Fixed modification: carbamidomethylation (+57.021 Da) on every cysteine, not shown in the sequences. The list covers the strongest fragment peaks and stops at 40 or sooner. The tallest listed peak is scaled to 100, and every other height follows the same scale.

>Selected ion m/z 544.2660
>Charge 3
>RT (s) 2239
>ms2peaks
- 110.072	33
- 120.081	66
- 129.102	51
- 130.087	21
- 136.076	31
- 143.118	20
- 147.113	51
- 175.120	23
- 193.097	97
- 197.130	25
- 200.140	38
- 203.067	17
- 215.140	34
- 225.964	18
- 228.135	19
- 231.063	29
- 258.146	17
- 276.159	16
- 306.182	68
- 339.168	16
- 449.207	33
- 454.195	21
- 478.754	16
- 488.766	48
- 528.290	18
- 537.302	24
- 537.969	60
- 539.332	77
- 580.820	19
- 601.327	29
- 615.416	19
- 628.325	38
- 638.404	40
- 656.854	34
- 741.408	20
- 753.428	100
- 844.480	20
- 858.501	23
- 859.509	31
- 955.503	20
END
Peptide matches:
- DDAQFVDVLHTNTR (90%)
Intensity explained: 20%
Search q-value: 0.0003
Measured neutral mass: 1629.776 Da
Labelled peaks: 175.12 (y1), 628.33 (y5), 741.41 (y6), 955.50 (y8), 601.33 (y10 2+), 231.06 (b2), 203.07 (a2), 110.07 (imm. H), 120.08 (imm. F)

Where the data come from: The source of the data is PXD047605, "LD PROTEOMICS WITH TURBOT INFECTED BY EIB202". Organism(s): Scophthalmus maximus. Liver homogenised in sucrose buffer, lipid droplets purified by ultracentrifugation and washing, proteins extracted; 4D label-free LC-MS/MS on Q Exactive HF. Cleaved with trypsin. Fragmentation: HCD; instrument: Q Exactive HF.